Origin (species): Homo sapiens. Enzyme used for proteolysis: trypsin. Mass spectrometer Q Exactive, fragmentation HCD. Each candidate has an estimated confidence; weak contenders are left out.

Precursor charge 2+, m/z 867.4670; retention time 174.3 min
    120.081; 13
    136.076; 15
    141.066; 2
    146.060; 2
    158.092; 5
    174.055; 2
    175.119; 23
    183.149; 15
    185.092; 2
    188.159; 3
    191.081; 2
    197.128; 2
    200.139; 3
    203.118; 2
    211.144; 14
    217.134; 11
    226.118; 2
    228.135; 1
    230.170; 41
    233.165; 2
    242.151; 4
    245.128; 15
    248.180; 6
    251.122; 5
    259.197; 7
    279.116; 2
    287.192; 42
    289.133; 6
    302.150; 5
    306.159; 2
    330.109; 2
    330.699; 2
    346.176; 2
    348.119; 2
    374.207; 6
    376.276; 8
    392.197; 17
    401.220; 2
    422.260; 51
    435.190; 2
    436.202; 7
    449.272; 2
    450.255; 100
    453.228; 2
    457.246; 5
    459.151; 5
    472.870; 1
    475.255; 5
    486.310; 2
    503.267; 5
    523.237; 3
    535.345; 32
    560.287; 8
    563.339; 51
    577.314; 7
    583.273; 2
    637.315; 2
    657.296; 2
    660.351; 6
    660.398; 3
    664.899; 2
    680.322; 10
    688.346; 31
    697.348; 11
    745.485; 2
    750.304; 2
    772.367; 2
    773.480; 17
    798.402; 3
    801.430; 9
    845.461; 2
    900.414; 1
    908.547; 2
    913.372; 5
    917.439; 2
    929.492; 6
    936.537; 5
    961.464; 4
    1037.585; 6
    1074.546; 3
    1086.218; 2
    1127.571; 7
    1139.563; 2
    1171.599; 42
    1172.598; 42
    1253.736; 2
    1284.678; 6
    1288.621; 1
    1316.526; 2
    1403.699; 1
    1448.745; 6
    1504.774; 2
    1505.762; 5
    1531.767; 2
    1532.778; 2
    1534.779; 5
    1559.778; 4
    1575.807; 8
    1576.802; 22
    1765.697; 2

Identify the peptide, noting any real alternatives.
1) (+229.16)-GYIPIYTPFFMR (prob. 99%)

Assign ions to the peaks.
m/z 120.08: imm. F
m/z 136.08: imm. Y
m/z 158.09: y1-NH3
m/z 175.12: y1
m/z 183.15: internal IP-CO
m/z 211.14: internal IP
m/z 217.13: internal PF-CO
m/z 230.17: tag ion
m/z 245.13: internal PF
m/z 251.12: internal FM-CO
m/z 259.20: a1
m/z 279.12: internal FM
m/z 287.19: b1
m/z 289.13: y2-NH3
m/z 306.16: y2
m/z 346.18: internal TPF
m/z 374.21: internal YIP
m/z 392.20: internal PFF
m/z 422.26: a2
m/z 436.20: y3-NH3
m/z 450.26: b2
m/z 453.23: y3
m/z 475.26: internal PIYT
m/z 523.24: internal PFFM
m/z 535.35: a3
m/z 563.34: b3
m/z 583.27: y4-NH3
m/z 660.40: b4
m/z 680.32: y5-NH3
m/z 697.35: y5
m/z 745.49: a5
m/z 773.48: b5
m/z 798.40: y6
m/z 908.55: a6
m/z 936.54: b6
m/z 961.46: y7
m/z 1037.59: b7
m/z 1074.55: y8
m/z 1171.60: y9
m/z 1172.60: y9 M+1
m/z 1284.68: y10

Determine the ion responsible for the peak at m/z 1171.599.
Identity of m/z 1171.599: y9 - the last 9 residues (PIYTPFFMR), charge 1+.

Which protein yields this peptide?
Serine--tRNA ligase, cytoplasmic (SARS1, P49591), residues 219 to 230.

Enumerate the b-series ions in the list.
b1, b2, b3, b4, b5, b6 and b7.